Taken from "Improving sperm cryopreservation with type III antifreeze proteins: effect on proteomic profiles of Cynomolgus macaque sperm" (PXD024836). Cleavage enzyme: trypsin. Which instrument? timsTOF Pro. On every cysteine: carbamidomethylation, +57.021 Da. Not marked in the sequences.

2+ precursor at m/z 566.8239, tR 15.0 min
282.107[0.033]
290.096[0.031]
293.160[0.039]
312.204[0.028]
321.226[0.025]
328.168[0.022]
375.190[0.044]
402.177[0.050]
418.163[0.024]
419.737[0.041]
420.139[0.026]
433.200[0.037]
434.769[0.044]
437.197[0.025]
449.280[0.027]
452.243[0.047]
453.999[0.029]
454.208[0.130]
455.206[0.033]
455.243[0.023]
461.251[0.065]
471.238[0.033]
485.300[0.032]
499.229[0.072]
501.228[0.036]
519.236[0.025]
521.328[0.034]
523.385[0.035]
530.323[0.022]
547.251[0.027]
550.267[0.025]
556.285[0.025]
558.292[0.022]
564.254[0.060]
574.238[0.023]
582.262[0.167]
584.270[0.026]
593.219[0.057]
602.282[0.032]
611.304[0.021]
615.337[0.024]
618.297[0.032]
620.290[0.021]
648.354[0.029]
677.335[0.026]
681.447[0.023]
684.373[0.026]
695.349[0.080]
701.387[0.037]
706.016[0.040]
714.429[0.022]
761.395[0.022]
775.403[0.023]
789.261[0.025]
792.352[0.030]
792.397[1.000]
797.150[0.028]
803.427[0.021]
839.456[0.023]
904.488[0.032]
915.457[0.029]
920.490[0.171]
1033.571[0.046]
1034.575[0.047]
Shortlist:
- VLKPIQCFK: 99%
Modifications: only the fixed ones
Calculated mass: 1131.6474 Da
Precursor mass error: -12.5 ppm
Backbone bonds with an ion: 6 of 8
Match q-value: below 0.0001
Residues the ladder does not order: C7-K9
Ions assigned: 402.177 internal IQC | 454.208 y3 | 499.229 internal PIQC | 564.254 y4-H2O | 582.262 y4 | 695.349 y5 | 792.397 y6 | 920.490 y7 | 1033.571 y8 | 1034.575 y8 13C